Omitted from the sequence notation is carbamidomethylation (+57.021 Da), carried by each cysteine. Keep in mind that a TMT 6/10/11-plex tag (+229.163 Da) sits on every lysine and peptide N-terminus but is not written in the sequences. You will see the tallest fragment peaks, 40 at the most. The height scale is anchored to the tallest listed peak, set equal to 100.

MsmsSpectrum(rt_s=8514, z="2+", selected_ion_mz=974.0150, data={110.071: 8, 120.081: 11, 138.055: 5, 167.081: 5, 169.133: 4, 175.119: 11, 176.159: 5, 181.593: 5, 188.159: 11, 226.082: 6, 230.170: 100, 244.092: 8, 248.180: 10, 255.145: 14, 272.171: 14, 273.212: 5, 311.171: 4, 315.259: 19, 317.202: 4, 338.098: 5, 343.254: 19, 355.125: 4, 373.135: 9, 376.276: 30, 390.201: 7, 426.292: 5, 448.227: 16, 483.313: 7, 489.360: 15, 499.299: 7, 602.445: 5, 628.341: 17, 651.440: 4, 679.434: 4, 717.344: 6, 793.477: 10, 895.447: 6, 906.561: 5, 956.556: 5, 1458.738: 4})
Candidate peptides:
- LM[+15.9949]GPVNLFSDENIPR (90%)
Modifications: oxidation on M2
Formula: C83[13C]4H140N21[15N]O26S
Precursor error: +1.0 ppm
Backbone bonds with an ion: 5 of 14
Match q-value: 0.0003
Ion assignments:
| m/z | ion |
|---|---|
| 175.119 | y1 |
| 272.171 | y2 |
| 499.299 | y4 |
| 628.341 | y5 |
| 343.254 | b1 |
| 255.145 | y2-NH3 |
| 426.292 | b2-CH4SO |
| 483.313 | b3-CH4SO |
| 679.434 | b5-CH4SO |
| 793.477 | b6-CH4SO |
| 906.561 | b7-CH4SO |
| 315.259 | a1 |
| 311.171 | int. PVN |
| 120.081 | immonium F |
| 230.170 | intact tag |

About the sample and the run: Organism of origin: Sus scrofa domesticus. Peptides were generated by digestion with trypsin. Instrument used: Orbitrap Fusion Lumos. Fragmentation used: HCD.